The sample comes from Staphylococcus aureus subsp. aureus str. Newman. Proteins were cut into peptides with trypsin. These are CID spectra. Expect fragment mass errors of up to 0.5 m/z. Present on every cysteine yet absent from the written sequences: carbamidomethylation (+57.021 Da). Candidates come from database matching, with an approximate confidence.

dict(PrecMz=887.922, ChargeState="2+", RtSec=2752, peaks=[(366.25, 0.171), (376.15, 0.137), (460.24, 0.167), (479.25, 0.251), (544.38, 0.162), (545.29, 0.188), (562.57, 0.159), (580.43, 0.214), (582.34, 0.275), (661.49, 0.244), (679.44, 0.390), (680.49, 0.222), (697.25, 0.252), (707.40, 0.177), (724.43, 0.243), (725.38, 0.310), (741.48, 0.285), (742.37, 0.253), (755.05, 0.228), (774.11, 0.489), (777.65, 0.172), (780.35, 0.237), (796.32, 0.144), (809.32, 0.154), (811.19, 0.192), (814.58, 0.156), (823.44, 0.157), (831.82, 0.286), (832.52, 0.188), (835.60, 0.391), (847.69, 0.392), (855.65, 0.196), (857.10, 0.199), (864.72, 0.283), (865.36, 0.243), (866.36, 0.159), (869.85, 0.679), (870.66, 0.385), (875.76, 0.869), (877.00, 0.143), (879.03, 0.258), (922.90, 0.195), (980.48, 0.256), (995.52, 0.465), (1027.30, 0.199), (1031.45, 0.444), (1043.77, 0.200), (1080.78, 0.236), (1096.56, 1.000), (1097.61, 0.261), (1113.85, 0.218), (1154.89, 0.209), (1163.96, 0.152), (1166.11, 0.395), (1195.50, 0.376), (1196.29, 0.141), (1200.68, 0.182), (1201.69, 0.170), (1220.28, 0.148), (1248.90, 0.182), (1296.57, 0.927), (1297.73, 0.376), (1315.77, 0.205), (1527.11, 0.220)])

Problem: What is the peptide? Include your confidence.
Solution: LDHITVTYQEDGNNR 99%

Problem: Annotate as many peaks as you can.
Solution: 366.25 is b(3) | 460.24 is y(4) | 479.25 is b(4) | 580.43 is b(5) | 661.49 is b(6)-H2O | 679.44 is b(6) | 680.49 is b(6) isotope | 774.11 is y(13)^2 | 780.35 is b(7) | 832.52 is y(7) | 879.03 is precursor-H2O^2 | 995.52 is y(8) | 1096.56 is y(9) | 1097.61 is y(9) isotope | 1195.50 is y(10) | 1200.68 is b(10) | 1201.69 is b(10) isotope | 1296.57 is y(11) | 1297.73 is y(11) isotope | 1315.77 is b(11)

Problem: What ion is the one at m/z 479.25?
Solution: Peak at m/z 479.25, assigned b(4): the first 4 residues (LDHI), charge 1+.